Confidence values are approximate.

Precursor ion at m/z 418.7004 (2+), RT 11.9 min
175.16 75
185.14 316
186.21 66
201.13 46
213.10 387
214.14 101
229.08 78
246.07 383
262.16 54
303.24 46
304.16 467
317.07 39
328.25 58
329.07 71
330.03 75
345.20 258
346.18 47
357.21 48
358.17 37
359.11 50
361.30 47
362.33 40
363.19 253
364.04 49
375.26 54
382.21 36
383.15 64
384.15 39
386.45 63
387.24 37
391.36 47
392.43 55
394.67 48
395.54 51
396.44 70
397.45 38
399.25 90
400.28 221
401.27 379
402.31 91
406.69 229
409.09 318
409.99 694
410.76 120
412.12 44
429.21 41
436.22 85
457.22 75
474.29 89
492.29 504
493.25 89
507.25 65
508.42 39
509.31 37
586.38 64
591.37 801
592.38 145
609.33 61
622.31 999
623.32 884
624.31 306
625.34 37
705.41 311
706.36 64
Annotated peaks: y1 = 175.16 | b2-NH3 = 229.08 | b2 = 246.07 | y2 = 262.16 | b3-NH3 = 328.25 | b3 = 345.20 | y3 = 363.19 | y3 13C = 364.04 | parent-H2O 2+ = 409.99 | b4-NH3 = 457.22 | b4 or y4-H2O = 474.29 | y4 = 492.29 | y4 13C = 493.25 | y5 = 591.37 | y5 13C = 592.38 | y6 = 705.41 | y6 13C = 706.36
Proposed peptide: MNVETSR
Chance of being right: 0.99
Molecular formula: C32H57N11O13S; Calculated mass: 835.3858 Da; Matched intensity: 38%

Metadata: Recorded for this sample: run type: fraction series; organism: Methanosaeta and Candidatus Velamenicoccus archaeovorus (enrichment culture); material: cells; medium: methanogenic medium with limonene as carbon source; extract: 10 000 S pellet (10kS cells); fraction: gel slice 02. Cleavage enzyme: trypsin. Mass spectrometer: LTQ Orbitrap Velos. Fragmentation method: CID. The fragment scans are low resolution (about ±0.5 m/z).